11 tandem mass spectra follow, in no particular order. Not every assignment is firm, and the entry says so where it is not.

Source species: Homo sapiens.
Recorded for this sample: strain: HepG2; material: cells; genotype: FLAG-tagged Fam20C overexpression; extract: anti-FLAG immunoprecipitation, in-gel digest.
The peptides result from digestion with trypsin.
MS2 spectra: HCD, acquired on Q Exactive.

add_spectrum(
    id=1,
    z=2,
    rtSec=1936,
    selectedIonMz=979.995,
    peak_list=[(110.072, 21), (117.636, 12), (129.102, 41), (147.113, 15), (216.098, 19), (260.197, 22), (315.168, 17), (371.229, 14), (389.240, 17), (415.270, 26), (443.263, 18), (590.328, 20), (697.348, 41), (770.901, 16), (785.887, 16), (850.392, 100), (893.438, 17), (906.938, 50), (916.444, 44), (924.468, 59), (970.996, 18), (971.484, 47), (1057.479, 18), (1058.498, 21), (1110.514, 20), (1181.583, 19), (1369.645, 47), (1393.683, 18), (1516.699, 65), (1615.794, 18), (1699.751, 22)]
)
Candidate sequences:
  KSQVFSTAADGQTQVEIK with a sodium ion in place of a proton (+21.982 Da); the site is not settled - 0.40
Peak labels: y1-H2O = 129.102, y1 = 147.113, internal SQ = 216.098, y2 = 260.197, internal SQV = 315.168, y3-H2O = 371.229, y3 = 389.240, a4 = 415.270, b4 = 443.263, b5 = 590.328, b15^2 = 785.887, b16^2 = 850.392, b17^2 = 906.938, precursor-H2O^2 = 970.996, precursor-NH3^2 = 971.484, b10 = 1057.479, y11 = 1181.583, y13 = 1369.645, y14 = 1516.699, y15 = 1615.794

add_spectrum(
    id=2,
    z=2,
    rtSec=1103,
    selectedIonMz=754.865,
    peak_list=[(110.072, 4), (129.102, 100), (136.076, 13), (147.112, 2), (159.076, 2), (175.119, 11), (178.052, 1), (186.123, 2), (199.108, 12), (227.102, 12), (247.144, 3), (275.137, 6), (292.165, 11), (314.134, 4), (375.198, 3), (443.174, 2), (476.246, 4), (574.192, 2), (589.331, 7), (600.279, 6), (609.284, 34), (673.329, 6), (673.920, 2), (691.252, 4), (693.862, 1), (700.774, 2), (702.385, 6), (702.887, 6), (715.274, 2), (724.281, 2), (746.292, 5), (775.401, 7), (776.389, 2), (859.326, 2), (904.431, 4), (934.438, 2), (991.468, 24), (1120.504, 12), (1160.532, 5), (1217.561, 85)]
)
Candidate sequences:
  YKPESEE[Carbamidomethyl]LTAER - 0.70
  YKPESE[Carbamidomethyl]ELTAER - 0.05
Peak labels (top candidate): imm(Y) = 136.076, y1 = 175.119, internal PE-CO = 199.108, internal PE = 227.102, b2-NH3 = 275.137, b2 = 292.165, internal PES = 314.134, y3 = 375.198, internal PESE = 443.174, y4 = 476.246, y5 = 589.331, y10-H2O^2 = 600.279, y10^2 = 609.284, y11^2 = 673.329, y6 = 775.401, y7 = 904.431, y8 = 991.468, y9 = 1120.504, y10 = 1217.561

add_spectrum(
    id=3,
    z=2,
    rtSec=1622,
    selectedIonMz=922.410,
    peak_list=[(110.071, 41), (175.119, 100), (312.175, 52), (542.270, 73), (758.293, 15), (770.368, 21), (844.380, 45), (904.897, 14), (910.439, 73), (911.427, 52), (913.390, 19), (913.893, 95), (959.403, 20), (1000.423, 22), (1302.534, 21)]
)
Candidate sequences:
  NGLHSVVDDDLDTEHR, carrying a sodium ion in place of a proton (+21.982 Da) at an undetermined site - 0.40
Peak labels: imm(H) = 110.071, y1 = 175.119, y2 = 312.175, y4 = 542.270, b14-NH3^2 = 758.293, y6 = 770.368, b8 = 844.380, precursor-H2O^2 = 913.390, precursor-NH3^2 = 913.893, b9 = 959.403, y8 = 1000.423, b12 = 1302.534

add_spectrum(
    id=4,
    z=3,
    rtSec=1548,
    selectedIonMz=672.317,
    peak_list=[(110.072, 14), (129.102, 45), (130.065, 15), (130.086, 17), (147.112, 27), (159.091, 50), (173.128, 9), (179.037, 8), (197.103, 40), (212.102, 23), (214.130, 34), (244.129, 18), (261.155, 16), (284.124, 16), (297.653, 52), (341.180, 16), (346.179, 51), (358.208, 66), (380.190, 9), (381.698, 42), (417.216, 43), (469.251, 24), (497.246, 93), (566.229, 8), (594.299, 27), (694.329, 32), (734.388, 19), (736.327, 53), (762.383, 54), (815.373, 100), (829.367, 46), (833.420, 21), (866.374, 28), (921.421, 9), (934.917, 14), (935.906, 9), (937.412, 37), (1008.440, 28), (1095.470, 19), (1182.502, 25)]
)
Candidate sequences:
  GRPGEPPAASSAAGDAGWPNK + a sodium ion in place of a proton (+21.982 Da) (site open) - 0.90
Source protein: Extracellular serine/threonine protein kinase FAM20C (FAM20C, Q8IXL6) | Organism: Homo sapiens
Peak labels: y1-H2O = 129.102, y1-NH3 = 130.086, y1 = 147.112, imm(W) = 159.091, b2-NH3 = 197.103, internal PN = 212.102, b2 = 214.130, y2-NH3 = 244.129, y2 = 261.155, internal PGE = 284.124, b6^2 = 297.653, y3-NH3 = 341.180, b7^2 = 346.179, y3 = 358.208, b8^2 = 381.698, b9^2 = 417.216, a5 = 469.251, b5 = 497.246, b6 = 594.299, a8 = 734.388, b17^2 = 736.327, b8 = 762.383, y17-H2O^2 = 815.373, b18^2 = 829.367, b9 = 833.420, y8 = 866.374, b20^2 = 934.917, y9 = 937.412, y10 = 1008.440, y11 = 1095.470, y12 = 1182.502

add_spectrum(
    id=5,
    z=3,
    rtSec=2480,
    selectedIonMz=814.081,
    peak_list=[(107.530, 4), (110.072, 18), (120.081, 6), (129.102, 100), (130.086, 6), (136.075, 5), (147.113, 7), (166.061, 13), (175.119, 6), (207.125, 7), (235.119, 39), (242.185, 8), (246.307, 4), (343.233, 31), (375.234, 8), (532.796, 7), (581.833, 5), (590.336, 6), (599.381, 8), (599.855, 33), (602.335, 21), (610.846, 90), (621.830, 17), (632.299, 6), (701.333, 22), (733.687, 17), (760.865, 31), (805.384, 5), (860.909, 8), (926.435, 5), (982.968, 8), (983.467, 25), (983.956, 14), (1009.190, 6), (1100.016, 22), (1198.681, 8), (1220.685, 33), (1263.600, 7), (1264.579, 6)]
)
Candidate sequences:
  IKPHLMSQELPEDWDKQPVK, carrying a sodium ion in place of a proton (+21.982 Da) at an undetermined site - 0.40
Peak labels: imm(H) = 110.072, y1-H2O = 129.102, y1-NH3 = 130.086, y1 = 147.113, b2 = 242.185, y3 = 343.233, y5 = 599.381, y10^2 = 632.299, y17^3 = 701.333, y18^3 = 733.687, y14^2 = 860.909, y15^2 = 926.435, y16^2 = 982.968, y18^2 = 1100.016, y10 = 1263.600

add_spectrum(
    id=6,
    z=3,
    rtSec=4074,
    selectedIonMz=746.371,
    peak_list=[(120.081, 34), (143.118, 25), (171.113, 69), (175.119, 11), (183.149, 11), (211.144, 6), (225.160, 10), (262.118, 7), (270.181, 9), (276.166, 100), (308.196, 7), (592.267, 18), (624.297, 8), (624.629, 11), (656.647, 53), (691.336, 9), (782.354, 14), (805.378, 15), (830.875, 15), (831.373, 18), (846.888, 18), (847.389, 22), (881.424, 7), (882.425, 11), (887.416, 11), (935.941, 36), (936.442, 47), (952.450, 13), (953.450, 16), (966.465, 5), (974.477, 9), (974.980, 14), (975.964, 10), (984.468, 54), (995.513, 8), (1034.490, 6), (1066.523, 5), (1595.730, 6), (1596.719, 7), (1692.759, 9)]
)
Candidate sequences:
  VAVPPLTEEDVLFNVNSDTR and a sodium ion in place of a proton (+21.982 Da), position not fixed by the fragments - 0.90
Source protein: Extracellular serine/threonine protein kinase FAM20C (FAM20C, Q8IXL6) | Organism: Homo sapiens
Peak labels: imm(F) = 120.081, a2 = 143.118, b2 = 171.113, y1 = 175.119, internal PL-CO = 183.149, internal PL = 211.144, internal FN = 262.118, b3 = 270.181, y2 = 276.166, internal PPL = 308.196, y5 = 592.267, y17^3 = 656.647, y6 = 691.336, y7 = 805.378, y14^2 = 830.875, y14^2 isotope = 831.373, y15^2 = 887.416, y16^2 = 935.941, y16^2 isotope = 936.442, y8 = 952.450, y17-NH3^2 = 975.964, y17^2 = 984.468

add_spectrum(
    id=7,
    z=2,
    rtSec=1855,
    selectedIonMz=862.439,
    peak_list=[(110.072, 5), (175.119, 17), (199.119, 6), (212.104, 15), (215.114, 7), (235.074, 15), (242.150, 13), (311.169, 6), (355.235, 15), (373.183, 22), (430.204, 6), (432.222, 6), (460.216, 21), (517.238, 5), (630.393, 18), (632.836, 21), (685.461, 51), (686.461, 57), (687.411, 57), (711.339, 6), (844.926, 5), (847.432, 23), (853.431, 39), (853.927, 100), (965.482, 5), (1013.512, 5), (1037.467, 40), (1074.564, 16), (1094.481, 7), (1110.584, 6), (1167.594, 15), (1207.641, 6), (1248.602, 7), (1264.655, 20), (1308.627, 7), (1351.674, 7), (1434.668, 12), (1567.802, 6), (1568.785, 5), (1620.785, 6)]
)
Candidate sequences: none found

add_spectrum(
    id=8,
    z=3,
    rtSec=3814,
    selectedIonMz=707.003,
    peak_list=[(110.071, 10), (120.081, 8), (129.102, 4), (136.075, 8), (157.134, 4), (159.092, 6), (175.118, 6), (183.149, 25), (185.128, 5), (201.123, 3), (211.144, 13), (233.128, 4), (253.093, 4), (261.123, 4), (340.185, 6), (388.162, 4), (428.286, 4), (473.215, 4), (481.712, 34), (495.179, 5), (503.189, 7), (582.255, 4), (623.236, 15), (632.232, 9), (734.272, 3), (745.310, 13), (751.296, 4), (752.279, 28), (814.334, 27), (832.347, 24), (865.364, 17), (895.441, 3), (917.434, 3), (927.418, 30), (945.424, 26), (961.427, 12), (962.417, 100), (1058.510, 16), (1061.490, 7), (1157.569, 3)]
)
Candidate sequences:
  YSHDELSILVPLQ[Deamidated]QC[Carbamidomethyl]C[Carbamidomethyl]R - 0.95
Theoretical neutral mass: 2117.9874 Da | Intensity explained: 87% | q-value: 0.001 | Source protein: Extracellular serine/threonine protein kinase FAM20C (FAM20C, Q8IXL6) | Organism: Homo sapiens | Stretches of unproven order: Y1-H3
Peak labels: imm(H) = 110.071, imm(Y) = 136.075, y1 = 175.118, internal PL-CO = 183.149, internal LS = 201.123, internal PL = 211.144, internal HD = 253.093, internal PLQ[Deamidated] = 340.185, b3 = 388.162, b8^2 = 473.215, y7^2 = 481.712, y3 = 495.179, b4 = 503.189, y4 = 623.236, b5 = 632.232, b6 = 745.310, y5 = 752.279, b7-H2O = 814.334, b7 = 832.347, y6 = 865.364, a8 = 917.434, b8-H2O = 927.418, b8 = 945.424, y7 = 962.417, b9 = 1058.510, y8 = 1061.490, b10 = 1157.569

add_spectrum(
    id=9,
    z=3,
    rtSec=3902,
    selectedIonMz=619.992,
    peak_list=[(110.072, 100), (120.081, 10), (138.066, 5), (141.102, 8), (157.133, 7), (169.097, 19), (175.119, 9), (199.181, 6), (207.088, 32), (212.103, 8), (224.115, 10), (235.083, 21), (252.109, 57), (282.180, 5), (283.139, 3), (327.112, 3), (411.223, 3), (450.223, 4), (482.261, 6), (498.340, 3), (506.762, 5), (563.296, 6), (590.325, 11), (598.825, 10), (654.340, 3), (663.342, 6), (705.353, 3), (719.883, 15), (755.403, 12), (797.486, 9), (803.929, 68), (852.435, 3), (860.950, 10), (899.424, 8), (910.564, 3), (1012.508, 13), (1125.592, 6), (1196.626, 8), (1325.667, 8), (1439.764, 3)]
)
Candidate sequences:
  HNPAIEALLH[Carbamidomethyl]DLSSQR - 0.90
Theoretical neutral mass: 1856.9493 Da | Intensity explained: 85% | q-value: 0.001 | Source protein: Extracellular serine/threonine protein kinase FAM20C (FAM20C, Q8IXL6) | Organism: Homo sapiens | Stretches of unproven order: L12-Q15
Peak labels: imm(H) = 110.072, internal PA-CO = 141.102, internal PA = 169.097, y1 = 175.119, internal NP = 212.103, a2 = 224.115, b2-NH3 = 235.083, b2 = 252.109, internal PAI = 282.180, internal NPA = 283.139, internal PAIE = 411.223, y7^2 = 450.223, internal PAIEA = 482.261, y8^2 = 506.762, y9^2 = 563.296, y5 = 590.325, y10^2 = 598.825, y11-H2O^2 = 654.340, y11^2 = 663.342, y6 = 705.353, y12^2 = 719.883, y13^2 = 755.403, y14^2 = 803.929, y15-NH3^2 = 852.435, y15^2 = 860.950, y7 = 899.424, y8 = 1012.508, y9 = 1125.592, y10 = 1196.626, y11 = 1325.667

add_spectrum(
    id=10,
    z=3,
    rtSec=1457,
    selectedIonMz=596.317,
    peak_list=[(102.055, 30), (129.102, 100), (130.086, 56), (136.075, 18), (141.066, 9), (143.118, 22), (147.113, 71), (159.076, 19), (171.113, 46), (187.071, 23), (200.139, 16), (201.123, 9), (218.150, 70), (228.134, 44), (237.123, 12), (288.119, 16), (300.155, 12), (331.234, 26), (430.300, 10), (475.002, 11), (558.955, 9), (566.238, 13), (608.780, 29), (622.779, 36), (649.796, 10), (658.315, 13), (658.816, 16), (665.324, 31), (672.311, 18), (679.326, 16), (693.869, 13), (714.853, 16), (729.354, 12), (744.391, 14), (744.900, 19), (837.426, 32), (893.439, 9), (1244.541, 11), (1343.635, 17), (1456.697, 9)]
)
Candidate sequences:
  LGETYKDH[Carbamidomethyl]ENIVIAK - 0.35
  LGETYKD[Carbamidomethyl]HENIVIAK - 0.15
  LGETYKDHE[Carbamidomethyl]NIVIAK - 0.10
  LGETYK[Carbamidomethyl]DHENIVIAK - 0.05
Peak labels (top candidate): imm(E) = 102.055, y1-H2O = 129.102, y1-NH3 = 130.086, imm(Y) = 136.075, a2 = 143.118, y1 = 147.113, internal GE-CO = 159.076, b2 = 171.113, internal GE = 187.071, y2-H2O = 200.139, y2-NH3 = 201.123, y2 = 218.150, internal NI = 228.134, internal GET = 288.119, b3 = 300.155, y3 = 331.234, y4 = 430.300, b10^2 = 622.779, b11^2 = 679.326, y11^2 = 693.869, y12^2 = 744.391, y14^2 = 837.426, b10 = 1244.541, b12 = 1456.697

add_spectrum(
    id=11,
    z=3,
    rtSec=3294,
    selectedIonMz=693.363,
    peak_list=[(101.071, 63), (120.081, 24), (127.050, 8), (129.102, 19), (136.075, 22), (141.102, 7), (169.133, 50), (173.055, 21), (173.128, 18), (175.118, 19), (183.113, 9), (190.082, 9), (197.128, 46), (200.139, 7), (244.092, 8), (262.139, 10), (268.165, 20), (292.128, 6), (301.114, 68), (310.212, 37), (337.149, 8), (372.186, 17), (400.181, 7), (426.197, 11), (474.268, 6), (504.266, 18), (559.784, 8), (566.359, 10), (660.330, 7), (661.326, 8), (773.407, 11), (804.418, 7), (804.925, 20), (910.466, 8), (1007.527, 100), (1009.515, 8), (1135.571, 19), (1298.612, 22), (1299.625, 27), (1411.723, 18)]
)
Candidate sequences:
  GDQVAPVLYQPHLE[Carbamidomethyl]ALDR - 0.70
Peak labels: imm(Q) = 101.071, imm(Y) = 136.075, internal PV-CO = 169.133, b2 = 173.055, y1 = 175.118, internal PV = 197.128, internal DQ = 244.092, internal VAP = 268.165, internal YQ = 292.128, b3 = 301.114, internal PVL = 310.212, a4 = 372.186, b4 = 400.181, y4 = 474.268, y8^2 = 504.266, y9-NH3^2 = 559.784, y5 = 660.330, y6 = 773.407, y13^2 = 804.418, y7 = 910.466, y8 = 1007.527, y9 = 1135.571, y11 = 1411.723